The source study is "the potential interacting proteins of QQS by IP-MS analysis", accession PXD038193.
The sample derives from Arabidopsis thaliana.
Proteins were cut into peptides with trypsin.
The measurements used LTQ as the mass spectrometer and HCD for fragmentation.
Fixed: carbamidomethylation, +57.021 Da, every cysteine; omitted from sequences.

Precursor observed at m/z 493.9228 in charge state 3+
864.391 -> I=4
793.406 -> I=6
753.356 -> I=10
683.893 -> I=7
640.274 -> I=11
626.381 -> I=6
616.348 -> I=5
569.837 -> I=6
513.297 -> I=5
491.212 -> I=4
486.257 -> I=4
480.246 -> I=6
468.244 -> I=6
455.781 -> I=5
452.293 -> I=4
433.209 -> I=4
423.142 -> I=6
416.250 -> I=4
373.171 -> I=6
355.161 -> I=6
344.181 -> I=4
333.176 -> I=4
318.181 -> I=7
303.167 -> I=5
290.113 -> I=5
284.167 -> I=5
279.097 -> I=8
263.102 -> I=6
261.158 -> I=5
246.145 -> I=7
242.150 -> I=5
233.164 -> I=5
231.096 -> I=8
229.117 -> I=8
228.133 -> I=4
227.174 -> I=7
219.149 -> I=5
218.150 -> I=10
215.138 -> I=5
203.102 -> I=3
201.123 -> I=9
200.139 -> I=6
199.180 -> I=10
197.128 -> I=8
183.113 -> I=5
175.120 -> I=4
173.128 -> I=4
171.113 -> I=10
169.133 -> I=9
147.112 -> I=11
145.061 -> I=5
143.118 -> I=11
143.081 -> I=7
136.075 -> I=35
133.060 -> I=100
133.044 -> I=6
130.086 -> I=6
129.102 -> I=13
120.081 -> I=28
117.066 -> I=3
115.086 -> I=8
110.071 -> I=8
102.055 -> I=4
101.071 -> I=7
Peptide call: AATEILQLCFDAK - 99%
Mods: only the fixed ones
Calculated mass: 1478.7439 Da
Precursor error: +1.8 ppm
Explained intensity: 32%
Backbone bonds with an ion: 9 of 12
Matched peaks: 101.07 = imm. Q, 102.06 = imm. E, 115.09 = a(2)+, 120.08 = imm. F, 129.10 = y(1)-H2O+, 130.09 = y(1)-NH3+, 133.04 = imm. C(cam), 143.08 = b(2)+, 147.11 = y(1)+, 200.14 = y(2)-H2O+, 201.12 = y(2)-NH3+, 218.15 = y(2)+, 333.18 = y(3)+, 344.18 = TEI internal, 355.16 = b(4)-H2O+, 373.17 = b(4)+, 468.24 = b(5)-H2O+, 480.25 = y(4)+, 486.26 = b(5)+, 640.27 = y(5)+, 753.36 = y(6)+, 864.39 = y(7)-NH3+